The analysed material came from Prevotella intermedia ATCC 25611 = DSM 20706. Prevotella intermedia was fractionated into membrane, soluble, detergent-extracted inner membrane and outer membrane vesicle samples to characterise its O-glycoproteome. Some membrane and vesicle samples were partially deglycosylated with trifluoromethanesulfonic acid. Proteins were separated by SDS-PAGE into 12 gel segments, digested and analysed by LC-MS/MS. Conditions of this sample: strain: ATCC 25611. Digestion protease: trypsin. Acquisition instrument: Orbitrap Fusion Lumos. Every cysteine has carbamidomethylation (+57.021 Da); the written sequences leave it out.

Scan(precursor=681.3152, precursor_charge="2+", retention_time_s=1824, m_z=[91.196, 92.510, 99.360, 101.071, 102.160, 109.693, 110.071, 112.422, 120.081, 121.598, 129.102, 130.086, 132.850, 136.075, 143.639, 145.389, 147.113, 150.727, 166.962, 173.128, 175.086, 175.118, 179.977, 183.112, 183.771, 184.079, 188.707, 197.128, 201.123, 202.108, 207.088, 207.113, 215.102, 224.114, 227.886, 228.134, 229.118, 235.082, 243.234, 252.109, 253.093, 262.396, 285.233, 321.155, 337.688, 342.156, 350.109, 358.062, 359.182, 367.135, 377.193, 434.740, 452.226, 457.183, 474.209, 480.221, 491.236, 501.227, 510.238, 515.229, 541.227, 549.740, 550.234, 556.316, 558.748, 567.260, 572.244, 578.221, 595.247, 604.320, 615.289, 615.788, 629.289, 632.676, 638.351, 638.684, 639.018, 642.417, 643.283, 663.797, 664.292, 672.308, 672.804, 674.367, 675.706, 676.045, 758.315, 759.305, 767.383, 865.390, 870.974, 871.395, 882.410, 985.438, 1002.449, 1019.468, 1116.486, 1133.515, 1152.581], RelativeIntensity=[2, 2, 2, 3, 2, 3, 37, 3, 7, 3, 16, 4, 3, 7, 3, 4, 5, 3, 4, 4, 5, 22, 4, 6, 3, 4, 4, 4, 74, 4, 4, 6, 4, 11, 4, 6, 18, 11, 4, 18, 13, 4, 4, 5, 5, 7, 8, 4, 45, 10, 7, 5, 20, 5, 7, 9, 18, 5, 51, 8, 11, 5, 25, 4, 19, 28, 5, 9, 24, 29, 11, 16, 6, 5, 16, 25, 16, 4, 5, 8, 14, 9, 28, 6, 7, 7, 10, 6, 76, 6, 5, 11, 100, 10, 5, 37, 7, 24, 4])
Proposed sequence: DINHDYLNW[Oxidation]R - 90%
Monoisotopic mass: 1360.6160 Da; Error: -0.1 ppm; Bond coverage: 8 of 9; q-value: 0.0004
Peak assignments:
175.118,y1 +R
377.193,y2 +W[Oxidation]
491.236,y3 +N
604.320,y4 +L
767.383,y5 +Y
882.410,y6 +D
1019.468,y7 +H
510.238,y7^2
1133.515,y8 +N
567.260,y8^2
229.118,b2 +DI
480.221,b4 +NH
595.247,b5 +D
758.315,b6 +Y
871.395,b7 +L
985.438,b8 +N
359.182,y2-H2O
474.209,y3-NH3
865.390,y6-NH3
1002.449,y7-NH3
1116.486,y8-NH3
558.748,y8-NH3^2
615.289,y9-NH3^2
578.221,b5-NH3
201.123,a2
452.226,a4
672.308,parent-H2O^2
672.804,parent-NH3^2
224.114,int(NH-CO)
228.134,int(IN)
252.109,int(NH)
253.093,int(HD)
367.135,int(NHD)
110.071,imm(H)
136.075,imm(Y)
615.788,y9-NH3^2 isotope